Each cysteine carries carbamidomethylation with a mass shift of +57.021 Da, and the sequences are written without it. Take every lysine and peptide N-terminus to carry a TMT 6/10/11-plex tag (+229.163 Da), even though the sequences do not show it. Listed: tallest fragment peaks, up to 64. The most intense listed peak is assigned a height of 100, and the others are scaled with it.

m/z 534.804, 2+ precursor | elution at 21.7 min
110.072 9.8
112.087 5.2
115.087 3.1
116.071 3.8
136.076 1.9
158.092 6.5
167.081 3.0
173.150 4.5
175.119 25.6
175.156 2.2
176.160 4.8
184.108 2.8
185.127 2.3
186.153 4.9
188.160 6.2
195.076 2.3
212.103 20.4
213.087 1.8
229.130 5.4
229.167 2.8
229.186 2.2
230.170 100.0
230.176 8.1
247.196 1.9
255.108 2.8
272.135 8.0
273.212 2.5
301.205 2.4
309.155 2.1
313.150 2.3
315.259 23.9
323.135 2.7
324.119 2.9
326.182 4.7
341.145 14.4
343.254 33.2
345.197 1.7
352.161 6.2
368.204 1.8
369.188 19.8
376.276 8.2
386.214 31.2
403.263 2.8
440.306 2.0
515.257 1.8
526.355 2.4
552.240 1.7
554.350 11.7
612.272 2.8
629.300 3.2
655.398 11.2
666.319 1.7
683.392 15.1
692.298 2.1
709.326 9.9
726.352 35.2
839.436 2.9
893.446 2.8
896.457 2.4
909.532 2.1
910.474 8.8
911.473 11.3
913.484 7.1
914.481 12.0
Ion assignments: 175.119 = y1 +R, 386.214 = y3 +PN, 515.257 = y4 +E, 629.300 = y5 +N, 726.352 = y6 +P, 343.254 = b1 +L, 440.306 = b2 +P, 554.350 = b3 +N, 683.392 = b4 +E, 158.092 = y1-17, 272.135 = y2-17, 368.204 = y3-18, 369.188 = y3-17, 612.272 = y5-17, 709.326 = y6-17, 315.259 = a1, 526.355 = a3, 655.398 = a4, 184.108 = internal PN-28, 212.103 = internal PN, 323.135 = internal PNE-18, 341.145 = internal PNE, 552.240 = internal PNEPN, 112.087 = imm R-17, 230.170 = tag ion
Candidates:
- LPNEPNR (near certain)
Monoisotopic mass: 1067.5926 Da | Bonds covered: 5 of 6 | Precursor neutral mass: 1067.593 Da | Order not shown by the fragments: P5-N6

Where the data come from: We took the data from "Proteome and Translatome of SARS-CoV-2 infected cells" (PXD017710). Organism(s): Homo sapiens. Sample conditions: run type: fraction series; material: cells; fraction: 3. Proteins were subjected to digestion with trypsin. Acquisition details: instrument Q Exactive HF, fragmentation HCD.